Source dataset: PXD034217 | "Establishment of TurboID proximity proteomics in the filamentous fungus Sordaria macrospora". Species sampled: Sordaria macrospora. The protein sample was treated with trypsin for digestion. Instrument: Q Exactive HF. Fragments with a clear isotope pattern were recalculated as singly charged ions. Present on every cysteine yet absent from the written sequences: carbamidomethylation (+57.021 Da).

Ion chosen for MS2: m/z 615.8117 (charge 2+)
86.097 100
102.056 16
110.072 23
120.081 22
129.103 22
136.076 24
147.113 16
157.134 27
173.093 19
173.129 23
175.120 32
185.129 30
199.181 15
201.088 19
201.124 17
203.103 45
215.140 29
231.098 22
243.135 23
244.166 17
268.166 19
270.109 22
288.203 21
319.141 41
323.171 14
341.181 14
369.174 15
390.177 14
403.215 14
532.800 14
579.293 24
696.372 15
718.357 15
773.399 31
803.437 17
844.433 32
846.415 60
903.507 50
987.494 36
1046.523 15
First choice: EASVAGAIAAAHY
Confidence: 99%
Could also be: none in contention
Modifications: none
Molecular formula: C54H83N15O18
Error: +3.9 ppm
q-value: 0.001
Observed mass: 1229.609 Da
Order taken from the database: E1-A2, S3-V4, G6-A7, I8-A10, H12-Y13
Annotation: 86.097: imm. L/I; 102.056: a(1); 110.072: imm. H; 136.076: imm. Y; 173.093: a(2); 201.088: b(2); 270.109: b(3)-H2O; 319.141: y(2); 323.171: y(6)++; 369.174: b(4)-H2O; 390.177: y(3); 773.399: y(8); 844.433: y(9)